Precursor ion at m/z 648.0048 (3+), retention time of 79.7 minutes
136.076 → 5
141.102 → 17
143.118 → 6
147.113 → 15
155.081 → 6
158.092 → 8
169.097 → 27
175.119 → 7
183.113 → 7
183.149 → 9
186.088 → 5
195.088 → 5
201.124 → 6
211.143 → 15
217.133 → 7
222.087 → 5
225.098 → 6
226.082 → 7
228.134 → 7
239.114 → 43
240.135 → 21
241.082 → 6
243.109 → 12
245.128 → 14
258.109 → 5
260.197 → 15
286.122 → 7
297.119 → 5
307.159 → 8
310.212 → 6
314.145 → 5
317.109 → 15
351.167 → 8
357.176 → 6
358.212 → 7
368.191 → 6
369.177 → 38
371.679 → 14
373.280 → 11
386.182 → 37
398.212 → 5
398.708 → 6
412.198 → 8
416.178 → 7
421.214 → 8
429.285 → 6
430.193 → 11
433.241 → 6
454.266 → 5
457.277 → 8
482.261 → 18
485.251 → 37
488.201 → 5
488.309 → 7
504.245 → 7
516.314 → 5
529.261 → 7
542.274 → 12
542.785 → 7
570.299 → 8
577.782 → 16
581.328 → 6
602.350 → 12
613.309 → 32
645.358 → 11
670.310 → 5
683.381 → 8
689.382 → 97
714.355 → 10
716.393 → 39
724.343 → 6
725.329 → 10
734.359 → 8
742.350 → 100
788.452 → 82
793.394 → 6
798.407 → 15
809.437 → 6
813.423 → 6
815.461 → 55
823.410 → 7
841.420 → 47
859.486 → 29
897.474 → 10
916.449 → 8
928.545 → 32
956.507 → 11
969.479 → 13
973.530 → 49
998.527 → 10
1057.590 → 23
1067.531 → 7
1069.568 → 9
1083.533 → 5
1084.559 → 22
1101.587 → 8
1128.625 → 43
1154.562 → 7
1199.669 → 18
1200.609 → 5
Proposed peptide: THFVQEVQNAVSNDLLK
Est. probability: 99%
Formula: C85H136N24O28; Matched intensity: 55%; Bond coverage: 15 of 16; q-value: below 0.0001; From protein: Band 7 protein (Pden_4673, A1BB40); Precursor neutral mass: 1940.993 Da; Order not fixed by the main ion series: T1-H2
Annotated peaks: 147.113 is y1; 260.197 is y2; 373.280 is y3; 488.309 is y4; 602.350 is y5; 689.382 is y6; 788.452 is y7; 859.486 is y8; 973.530 is y9; 1101.587 is y10; 239.114 is b2; 386.182 is b3; 485.251 is b4; 613.309 is b5; 307.159 is b5++; 742.350 is b6; 371.679 is b6++; 841.420 is b7; 421.214 is b7++; 969.479 is b8; 1154.562 is b10; 577.782 is b10++; 956.507 is y9-NH3; 1084.559 is y10-NH3; 542.785 is y10-NH3++; 724.343 is b6-H2O; 725.329 is b6-NH3; 823.410 is b7-H2O; 714.355 is a6; 813.423 is a7; 158.092 is internal NA-CO; 186.088 is internal NA; 228.134 is internal VQ; 243.109 is internal QN; 258.109 is internal QE; 314.145 is internal QNA; 317.109 is internal SND; 357.176 is internal VQE; 416.178 is internal VSND; 430.193 is internal SNDL; 504.245 is internal FVQE

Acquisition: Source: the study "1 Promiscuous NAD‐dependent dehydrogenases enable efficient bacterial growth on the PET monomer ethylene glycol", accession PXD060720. Organism(s): Paracoccus denitrificans SD1. Sample conditions: material: cells. The sample was digested using trypsin. Instrument: Orbitrap Exploris 480; fragmentation: HCD.